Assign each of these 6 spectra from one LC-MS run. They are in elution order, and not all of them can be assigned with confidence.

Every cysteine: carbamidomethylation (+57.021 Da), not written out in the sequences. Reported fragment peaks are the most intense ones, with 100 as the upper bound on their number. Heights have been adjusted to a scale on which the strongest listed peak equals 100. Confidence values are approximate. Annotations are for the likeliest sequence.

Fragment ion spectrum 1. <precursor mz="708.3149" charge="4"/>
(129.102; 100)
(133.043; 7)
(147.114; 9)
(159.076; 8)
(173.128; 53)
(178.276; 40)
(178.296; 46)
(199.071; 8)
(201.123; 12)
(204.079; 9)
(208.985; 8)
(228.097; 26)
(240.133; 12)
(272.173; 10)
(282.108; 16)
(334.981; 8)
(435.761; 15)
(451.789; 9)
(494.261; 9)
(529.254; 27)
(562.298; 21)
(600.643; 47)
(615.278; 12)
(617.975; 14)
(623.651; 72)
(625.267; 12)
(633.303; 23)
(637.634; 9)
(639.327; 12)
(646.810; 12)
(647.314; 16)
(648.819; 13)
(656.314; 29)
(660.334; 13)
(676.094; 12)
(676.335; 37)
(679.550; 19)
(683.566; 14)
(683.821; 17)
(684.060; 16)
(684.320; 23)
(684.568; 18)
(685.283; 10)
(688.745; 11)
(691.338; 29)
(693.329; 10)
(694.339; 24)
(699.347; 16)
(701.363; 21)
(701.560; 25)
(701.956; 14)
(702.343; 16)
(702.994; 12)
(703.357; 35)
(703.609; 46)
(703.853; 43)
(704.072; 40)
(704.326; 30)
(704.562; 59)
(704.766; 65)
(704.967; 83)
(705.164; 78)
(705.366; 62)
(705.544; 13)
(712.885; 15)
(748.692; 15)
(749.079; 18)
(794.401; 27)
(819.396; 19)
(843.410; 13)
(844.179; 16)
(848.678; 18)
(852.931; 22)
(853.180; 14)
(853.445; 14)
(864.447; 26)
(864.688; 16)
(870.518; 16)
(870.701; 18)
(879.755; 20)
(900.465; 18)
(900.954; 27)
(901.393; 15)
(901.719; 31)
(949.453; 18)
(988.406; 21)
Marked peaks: C(cam) immonium at 133.043 | y2+ at 272.173 | y4+ at 529.254 | y22+++ at 901.393 | y22+++ iso1 at 901.719 | y8+ at 988.406
ID: KLLCGHHKCENPCHAGNCQPCPR - 0.60
Measured neutral mass: 2829.230 Da

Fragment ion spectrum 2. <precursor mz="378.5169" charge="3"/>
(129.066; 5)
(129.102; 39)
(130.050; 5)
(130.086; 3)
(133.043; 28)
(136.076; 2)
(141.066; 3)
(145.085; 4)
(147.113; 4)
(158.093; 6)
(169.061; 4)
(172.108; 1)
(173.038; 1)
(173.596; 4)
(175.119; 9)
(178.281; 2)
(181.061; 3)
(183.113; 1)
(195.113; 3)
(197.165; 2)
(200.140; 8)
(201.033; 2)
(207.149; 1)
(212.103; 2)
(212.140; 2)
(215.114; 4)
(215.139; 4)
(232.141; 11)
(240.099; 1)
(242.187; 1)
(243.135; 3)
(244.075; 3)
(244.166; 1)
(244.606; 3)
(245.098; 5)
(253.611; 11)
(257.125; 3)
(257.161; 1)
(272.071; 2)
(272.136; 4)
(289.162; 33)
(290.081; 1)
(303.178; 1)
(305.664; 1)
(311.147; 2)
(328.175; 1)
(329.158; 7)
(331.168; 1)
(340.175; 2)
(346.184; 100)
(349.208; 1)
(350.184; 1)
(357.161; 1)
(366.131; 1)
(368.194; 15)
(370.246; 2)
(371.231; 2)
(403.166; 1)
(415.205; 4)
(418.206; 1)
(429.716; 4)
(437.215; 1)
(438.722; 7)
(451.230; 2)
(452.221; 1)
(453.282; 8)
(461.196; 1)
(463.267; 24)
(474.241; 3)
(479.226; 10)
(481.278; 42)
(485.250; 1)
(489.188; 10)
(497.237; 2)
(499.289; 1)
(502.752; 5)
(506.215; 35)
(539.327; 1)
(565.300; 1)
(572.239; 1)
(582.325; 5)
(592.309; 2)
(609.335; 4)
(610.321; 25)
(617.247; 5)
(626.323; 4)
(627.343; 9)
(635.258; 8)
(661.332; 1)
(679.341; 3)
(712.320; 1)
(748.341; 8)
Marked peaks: internal GA at 129.066 | C(cam) immonium at 133.043 | y3++ at 145.085 | y1-NH3+ at 158.093 | b2-H2O+ at 169.061 | y4++ at 173.596 | y1+ at 175.119 | internal AK at 200.140 | y2-NH3+ at 215.114 | internal LE-CO at 215.139 | y2+ at 232.141 | b3-H2O+ at 240.099 | internal KL at 242.187 | internal LE at 243.135 | y5-NH3++ at 245.098 | y5++ at 253.611 | internal GAK at 257.161 | internal EC-H2O at 272.071 | y3-NH3+ at 272.136 | y3+ at 289.162 | internal EC at 290.081 | b6-H2O++ at 305.664 | y4-H2O+ at 328.175 | y4-NH3+ at 329.158 | y4+ at 346.184 | b4-H2O+ at 368.194 | internal GAKL at 370.246 | internal KLE at 371.231 | internal LEC at 403.166 | y8-H2O++ at 429.716 | y8++ at 438.722 | y9++ at 474.241 | b5-H2O+ at 481.278 | y5-NH3+ at 489.188 | b5+ at 499.289 | y10++ at 502.752 | y5+ at 506.215 | b6-H2O+ at 610.321 | y6-H2O+ at 617.247 | y6+ at 635.258 | y7+ at 748.341
ID: EGAKLECGGGR - 0.99
Modified residues: only the fixed ones
Measured neutral mass: 1132.529 Da
Order not shown by the fragments: none

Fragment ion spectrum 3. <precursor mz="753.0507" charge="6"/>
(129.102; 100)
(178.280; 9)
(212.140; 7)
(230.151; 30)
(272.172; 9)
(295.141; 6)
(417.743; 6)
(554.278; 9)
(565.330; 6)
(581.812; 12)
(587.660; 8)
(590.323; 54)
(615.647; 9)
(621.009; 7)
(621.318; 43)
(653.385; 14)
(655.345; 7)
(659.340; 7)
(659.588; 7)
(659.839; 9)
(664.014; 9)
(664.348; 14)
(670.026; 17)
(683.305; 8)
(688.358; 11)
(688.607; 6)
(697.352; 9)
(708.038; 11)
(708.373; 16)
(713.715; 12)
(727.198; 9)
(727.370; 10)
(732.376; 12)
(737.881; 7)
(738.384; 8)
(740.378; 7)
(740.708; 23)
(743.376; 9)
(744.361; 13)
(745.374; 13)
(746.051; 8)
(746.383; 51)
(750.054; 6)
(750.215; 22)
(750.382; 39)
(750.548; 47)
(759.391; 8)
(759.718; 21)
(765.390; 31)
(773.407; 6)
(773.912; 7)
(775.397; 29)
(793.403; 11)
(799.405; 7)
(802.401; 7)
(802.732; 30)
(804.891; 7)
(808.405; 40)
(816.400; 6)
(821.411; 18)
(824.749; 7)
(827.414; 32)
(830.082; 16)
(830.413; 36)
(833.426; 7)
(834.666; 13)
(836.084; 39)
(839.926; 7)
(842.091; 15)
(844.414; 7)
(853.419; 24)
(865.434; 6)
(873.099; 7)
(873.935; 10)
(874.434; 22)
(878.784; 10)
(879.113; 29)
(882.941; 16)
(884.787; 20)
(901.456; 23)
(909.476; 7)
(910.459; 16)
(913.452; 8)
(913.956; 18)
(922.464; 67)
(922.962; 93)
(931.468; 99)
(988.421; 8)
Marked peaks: internal TK-H2O at 212.140 | internal TK at 230.151 | y2+ at 272.172 | b8++ at 565.330 | y10-NH3++ at 581.812 | y10++ at 590.323 | y17+++ at 621.318 | y5+ at 653.385 | y18+++ at 664.014 | y18+++ iso1 at 664.348 | b16+++ at 670.026 | b18+++ at 708.038 | b18+++ iso1 at 708.373 | y13-H2O++ at 737.881 | y13-H2O++ iso1 at 738.384 | y20+++ at 740.708 | b19+++ at 746.383 | p-H2O^6 at 750.054 | p-NH3^6 at 750.215 | p-NH3^6 iso1 at 750.382 | p-NH3^6 iso2 at 750.548 | y21+++ at 759.718 | b20+++ at 765.390 | y14++ at 775.397 | b21+++ at 808.405 | y15-H2O++ at 830.413 | b22+++ at 842.091 | y16-H2O++ at 873.935 | y16-NH3++ at 874.434 | y16++ at 882.941 | b23+++ at 884.787 | y17-H2O++ at 922.464 | y17-NH3++ at 922.962 | y17++ at 931.468
ID: YRRPFRPRPPQQPTTEGGDGETKPSQGPTDGSRPEPQRPR - 0.90
Modified residues: none
Measured neutral mass: 4512.261 Da
Order not shown by the fragments: Y1-R8, P9-E16, S25-Q26, G27-D30, G31-E35, P36-R38, P39-R40

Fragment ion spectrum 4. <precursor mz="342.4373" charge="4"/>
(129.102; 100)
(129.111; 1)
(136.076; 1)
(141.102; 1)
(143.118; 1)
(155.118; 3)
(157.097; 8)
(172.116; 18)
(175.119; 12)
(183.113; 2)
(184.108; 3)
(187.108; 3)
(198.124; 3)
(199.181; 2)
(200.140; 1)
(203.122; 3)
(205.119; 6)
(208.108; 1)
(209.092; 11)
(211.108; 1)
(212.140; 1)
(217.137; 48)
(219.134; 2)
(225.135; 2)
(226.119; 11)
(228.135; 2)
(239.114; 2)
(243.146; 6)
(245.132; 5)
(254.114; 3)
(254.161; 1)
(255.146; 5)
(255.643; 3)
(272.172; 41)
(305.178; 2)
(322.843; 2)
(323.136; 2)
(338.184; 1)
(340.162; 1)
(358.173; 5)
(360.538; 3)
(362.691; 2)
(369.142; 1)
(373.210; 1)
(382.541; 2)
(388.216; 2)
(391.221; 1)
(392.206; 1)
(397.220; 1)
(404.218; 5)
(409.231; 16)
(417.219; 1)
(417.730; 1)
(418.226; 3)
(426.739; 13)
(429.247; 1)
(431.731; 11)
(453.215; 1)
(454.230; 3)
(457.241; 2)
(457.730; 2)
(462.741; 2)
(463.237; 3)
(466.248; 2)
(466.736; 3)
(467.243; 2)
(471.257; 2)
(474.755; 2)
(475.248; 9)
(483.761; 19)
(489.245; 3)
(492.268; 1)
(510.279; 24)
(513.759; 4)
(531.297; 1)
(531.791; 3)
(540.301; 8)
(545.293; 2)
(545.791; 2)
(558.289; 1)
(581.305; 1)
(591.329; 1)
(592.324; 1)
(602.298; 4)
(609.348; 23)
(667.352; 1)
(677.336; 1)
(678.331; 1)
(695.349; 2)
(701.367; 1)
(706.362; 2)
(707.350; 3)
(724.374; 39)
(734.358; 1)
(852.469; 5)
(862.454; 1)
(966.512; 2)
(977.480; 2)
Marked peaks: a2+ at 129.102 | b2+ at 157.097 | y1+ at 175.119 | internal IN-CO at 200.140 | y3++ at 205.119 | internal MI-CO at 217.137 | internal IN at 228.135 | internal TH at 239.114 | internal NK at 243.146 | internal MI at 245.132 | y2-H2O+ at 254.161 | y2-NH3+ at 255.146 | y4++ at 255.643 | y2+ at 272.172 | y5++ at 305.178 | y8+++ at 322.843 | p-NH3++++ at 338.184 | internal NKD at 358.173 | y9+++ at 360.538 | y6++ at 362.691 | y3-H2O+ at 391.221 | y3-NH3+ at 392.206 | y10+++ at 404.218 | y3+ at 409.231 | y7-H2O++ at 417.730 | y7-NH3++ at 418.226 | y7++ at 426.739 | internal NKDV at 457.241 | internal INKD at 471.257 | y8-H2O++ at 474.755 | y8-NH3++ at 475.248 | y8++ at 483.761 | y4-H2O+ at 492.268 | y4+ at 510.279 | y9-H2O++ at 531.297 | y9-NH3++ at 531.791 | y9++ at 540.301 | y5-NH3+ at 592.324 | y5+ at 609.348 | y6-H2O+ at 706.362 | y6-NH3+ at 707.350 | y6+ at 724.374 | y7+ at 852.469 | y8+ at 966.512
ID: GVMINKDVTHPR - 0.99
Modified residues: none
Measured neutral mass: 1365.720 Da
Order not shown by the fragments: G1-V2

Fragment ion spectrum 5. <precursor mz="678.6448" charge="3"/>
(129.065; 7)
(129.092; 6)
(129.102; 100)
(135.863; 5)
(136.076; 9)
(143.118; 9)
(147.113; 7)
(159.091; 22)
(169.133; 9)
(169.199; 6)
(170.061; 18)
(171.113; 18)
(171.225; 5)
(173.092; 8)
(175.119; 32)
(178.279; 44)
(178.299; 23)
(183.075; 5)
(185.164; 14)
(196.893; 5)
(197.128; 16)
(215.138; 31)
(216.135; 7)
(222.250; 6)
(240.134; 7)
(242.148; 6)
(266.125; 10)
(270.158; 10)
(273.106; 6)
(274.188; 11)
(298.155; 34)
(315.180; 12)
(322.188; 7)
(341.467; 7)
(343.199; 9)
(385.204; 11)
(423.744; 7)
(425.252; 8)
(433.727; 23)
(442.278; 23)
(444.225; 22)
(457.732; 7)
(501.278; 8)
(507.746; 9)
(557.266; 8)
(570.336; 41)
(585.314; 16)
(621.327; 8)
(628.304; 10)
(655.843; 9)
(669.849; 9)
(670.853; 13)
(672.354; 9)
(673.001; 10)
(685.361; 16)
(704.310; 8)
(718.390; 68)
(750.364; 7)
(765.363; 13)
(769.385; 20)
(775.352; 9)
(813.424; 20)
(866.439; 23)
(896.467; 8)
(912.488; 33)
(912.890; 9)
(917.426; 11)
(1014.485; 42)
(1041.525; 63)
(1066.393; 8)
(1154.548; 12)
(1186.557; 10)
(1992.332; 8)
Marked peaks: Y immonium at 136.076 | y1+ at 175.119 | y8++ at 385.204 | y9++ at 433.727 | y5+ at 501.278 | y7+ at 672.354 | y8+ at 769.385 | y9+ at 866.439 | y12+ at 1154.548
ID: AAMGEEYKAGCPPGNPTAGR - 0.90
Modified residues: only the fixed ones
Measured neutral mass: 2032.913 Da
Order not shown by the fragments: A1-K8, A9-C11, G14-N15, P16-G19

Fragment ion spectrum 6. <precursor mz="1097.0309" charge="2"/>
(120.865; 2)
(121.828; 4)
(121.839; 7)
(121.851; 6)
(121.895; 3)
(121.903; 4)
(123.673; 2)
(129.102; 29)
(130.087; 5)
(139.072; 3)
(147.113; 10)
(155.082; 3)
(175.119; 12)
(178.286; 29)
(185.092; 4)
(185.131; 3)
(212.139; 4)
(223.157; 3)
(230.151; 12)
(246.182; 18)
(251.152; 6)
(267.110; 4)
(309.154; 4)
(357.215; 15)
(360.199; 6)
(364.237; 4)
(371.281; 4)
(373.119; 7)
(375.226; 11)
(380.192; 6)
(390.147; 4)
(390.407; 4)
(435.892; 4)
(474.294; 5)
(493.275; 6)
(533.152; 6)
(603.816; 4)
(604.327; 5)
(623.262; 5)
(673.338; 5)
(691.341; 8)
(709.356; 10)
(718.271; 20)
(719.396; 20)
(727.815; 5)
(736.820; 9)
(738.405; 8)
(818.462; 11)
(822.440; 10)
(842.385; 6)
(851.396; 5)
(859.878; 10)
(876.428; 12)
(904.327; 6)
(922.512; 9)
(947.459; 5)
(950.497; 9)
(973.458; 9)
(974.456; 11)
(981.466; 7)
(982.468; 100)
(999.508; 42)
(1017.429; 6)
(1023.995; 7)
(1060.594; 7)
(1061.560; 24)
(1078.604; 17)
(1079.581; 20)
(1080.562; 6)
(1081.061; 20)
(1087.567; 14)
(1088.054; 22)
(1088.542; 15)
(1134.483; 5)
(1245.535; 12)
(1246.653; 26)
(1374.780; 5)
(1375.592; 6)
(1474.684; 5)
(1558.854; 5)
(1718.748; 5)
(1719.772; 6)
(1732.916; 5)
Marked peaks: y1-H2O+ at 129.102 | y1-NH3+ at 130.087 | y1+ at 147.113 | b2-H2O+ at 212.139 | b2+ at 230.151 | y2+ at 246.182 | y3-H2O+ at 357.215 | internal PDC at 373.119 | y3+ at 375.226 | y4+ at 474.294 | internal PDCC at 533.152 | internal PDCCGK at 718.271 | y7+ at 719.396 | y8+ at 818.462 | b16-H2O++ at 851.396 | y16++ at 876.428 | y18-H2O++ at 973.458 | b18++ at 974.456 | y18++ at 982.468 | b19++ at 1023.995 | y10+ at 1060.594 | y12+ at 1246.653 | b12+ at 1375.592 | b13+ at 1474.684 | b16+ at 1719.772
ID: TKPDCCGKGELEVGSTVEVK - 0.99
Modified residues: only the fixed ones
Measured neutral mass: 2192.047 Da
Order not shown by the fragments: T1-K2, P3-D4, C5-K8, G9-E10, L11-E12, G14-T16

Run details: The sample derives from Mus musculus. The sample: material: chromatoid body from testis; genotype: Smg6 germ-cell conditional knockout (Ngn3-Cre); extract: DDX4 immunoprecipitation (chromatoid body isolation). Protease used: trypsin. Which instrument and fragmentation? LTQ Orbitrap Elite and HCD.